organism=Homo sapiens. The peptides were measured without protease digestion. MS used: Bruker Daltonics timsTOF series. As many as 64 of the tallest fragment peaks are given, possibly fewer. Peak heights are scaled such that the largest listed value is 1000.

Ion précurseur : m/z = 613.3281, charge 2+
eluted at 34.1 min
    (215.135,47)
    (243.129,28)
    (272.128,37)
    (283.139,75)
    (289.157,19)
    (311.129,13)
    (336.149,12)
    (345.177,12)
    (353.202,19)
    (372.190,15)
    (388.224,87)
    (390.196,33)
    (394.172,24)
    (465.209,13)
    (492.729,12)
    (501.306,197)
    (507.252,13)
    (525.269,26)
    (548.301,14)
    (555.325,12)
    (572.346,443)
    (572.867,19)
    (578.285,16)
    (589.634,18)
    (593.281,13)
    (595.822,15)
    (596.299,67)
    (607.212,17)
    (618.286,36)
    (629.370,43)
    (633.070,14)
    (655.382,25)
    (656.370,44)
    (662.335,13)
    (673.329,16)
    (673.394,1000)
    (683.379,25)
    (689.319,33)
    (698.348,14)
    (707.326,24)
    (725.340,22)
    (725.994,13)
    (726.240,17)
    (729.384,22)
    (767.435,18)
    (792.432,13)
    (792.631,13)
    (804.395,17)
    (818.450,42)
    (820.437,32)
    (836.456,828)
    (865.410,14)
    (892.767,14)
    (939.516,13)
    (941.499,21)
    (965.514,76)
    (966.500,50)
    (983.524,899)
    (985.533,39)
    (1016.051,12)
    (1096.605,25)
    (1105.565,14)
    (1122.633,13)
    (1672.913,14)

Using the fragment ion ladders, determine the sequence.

The 2+ precursor ion, m/z 613.3281, has neutral mass 1224.642 Da.

y ions: C-terminus first, starting mass water plus a proton (19.018):
y2 289.157: +270.139 = a gap (could be N + R, in either order)
y3 388.224: +99.067 = V
y4 501.306: +113.082 = L/I
y5 572.346: +71.040 = A
y6 673.394: +101.048 = T
y7 836.456: +163.062 = Y
y8 983.524: +147.068 = F
y9 1096.605: +113.081 = L/I
Between the last y ion and the whole peptide (MH+): 129.04 = E

The b ladder begins at 1.007 (a proton) and is read from the N-terminus:
b2 243.129: +242.122 = a gap (could be E + L/I, or K + N, in either order)
b3 390.196: +147.067 = F
b ion 725.340: +335.144 = a gap, left open

These singly charged ions give only part of the sequence: ELFYTALV[270.139]. L is written for L/I.

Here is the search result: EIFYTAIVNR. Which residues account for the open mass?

- NR: calculated 270.144, observed 270.139
The peptide's calculated mass is 1224.650 Da.

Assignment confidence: high
Ions assigned: 289.16: y2; 388.22: y3; 501.31: y4; 572.35: y5; 673.39: y6; 836.46: y7; 983.52: y8; 1096.61: y9; 243.13: b2; 390.20: b3; 725.34: b6; 272.13: y2-NH3; 555.33: y5-NH3; 655.38: y6-H2O; 656.37: y6-NH3; 818.45: y7-H2O; 965.51: y8-H2O; 966.50: y8-NH3; 372.19: b3-H2O; 707.33: b6-H2O; 820.44: b7-H2O; 215.14: a2; 283.14: int. FY-CO; 311.13: int. FY; 336.15: int. YTA; 525.27: int. IFYT